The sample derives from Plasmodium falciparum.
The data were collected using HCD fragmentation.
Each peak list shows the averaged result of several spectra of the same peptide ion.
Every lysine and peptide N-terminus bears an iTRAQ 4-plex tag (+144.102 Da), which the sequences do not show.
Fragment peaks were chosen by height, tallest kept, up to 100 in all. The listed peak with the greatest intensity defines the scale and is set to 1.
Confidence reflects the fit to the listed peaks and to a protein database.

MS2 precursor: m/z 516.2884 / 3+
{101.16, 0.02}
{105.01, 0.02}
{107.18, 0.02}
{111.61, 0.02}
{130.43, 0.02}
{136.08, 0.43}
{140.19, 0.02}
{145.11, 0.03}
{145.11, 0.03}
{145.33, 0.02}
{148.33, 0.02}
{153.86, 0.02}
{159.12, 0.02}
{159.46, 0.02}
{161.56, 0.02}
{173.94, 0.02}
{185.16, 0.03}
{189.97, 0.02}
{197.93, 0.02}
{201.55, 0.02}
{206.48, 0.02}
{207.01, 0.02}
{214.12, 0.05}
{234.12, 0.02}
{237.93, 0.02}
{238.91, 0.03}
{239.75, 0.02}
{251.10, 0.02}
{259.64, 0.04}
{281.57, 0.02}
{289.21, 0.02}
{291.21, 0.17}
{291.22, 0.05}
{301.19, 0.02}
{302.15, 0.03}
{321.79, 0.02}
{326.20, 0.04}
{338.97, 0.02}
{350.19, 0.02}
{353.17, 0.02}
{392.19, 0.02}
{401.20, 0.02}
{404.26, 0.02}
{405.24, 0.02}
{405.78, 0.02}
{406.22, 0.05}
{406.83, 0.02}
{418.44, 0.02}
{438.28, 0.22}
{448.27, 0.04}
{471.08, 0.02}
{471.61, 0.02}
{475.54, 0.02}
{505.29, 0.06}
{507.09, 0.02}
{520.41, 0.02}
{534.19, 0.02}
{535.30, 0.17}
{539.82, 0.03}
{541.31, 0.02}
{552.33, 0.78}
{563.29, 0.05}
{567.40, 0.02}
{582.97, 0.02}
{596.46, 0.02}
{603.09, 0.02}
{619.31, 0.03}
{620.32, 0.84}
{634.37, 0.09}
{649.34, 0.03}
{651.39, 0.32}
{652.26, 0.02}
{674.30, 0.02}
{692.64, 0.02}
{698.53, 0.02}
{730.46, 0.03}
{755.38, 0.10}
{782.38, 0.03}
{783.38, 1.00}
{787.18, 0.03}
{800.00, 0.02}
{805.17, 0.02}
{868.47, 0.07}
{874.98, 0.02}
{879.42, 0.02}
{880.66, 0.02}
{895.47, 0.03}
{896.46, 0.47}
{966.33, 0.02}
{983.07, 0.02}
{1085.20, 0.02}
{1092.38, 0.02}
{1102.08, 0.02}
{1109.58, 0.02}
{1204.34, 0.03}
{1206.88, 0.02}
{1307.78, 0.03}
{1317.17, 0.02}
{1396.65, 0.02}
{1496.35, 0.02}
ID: NFVDYLVNFK
Estimated confidence: 99%
Other possibilities: -
Modifications: only the fixed ones
Backbone bonds with an ion: 8 of 9
Residues the ladder does not order: N1-F2
Fragment matches:
- y1+, 291.21
- y2+, 438.28
- y3+, 552.33
- y4+, 651.39
- y4++, 326.20
- b2+, 406.22
- b3+, 505.29
- b4+, 620.32
- b5+, 783.38
- b6+, 896.46
- b8+, 1109.58
- y3-NH3+, 535.30
- y4-NH3+, 634.37
- a5+, 755.38
- a6+, 868.47
- internal VN, 214.12
- Imm-Y, 136.08
- intact tag, 145.11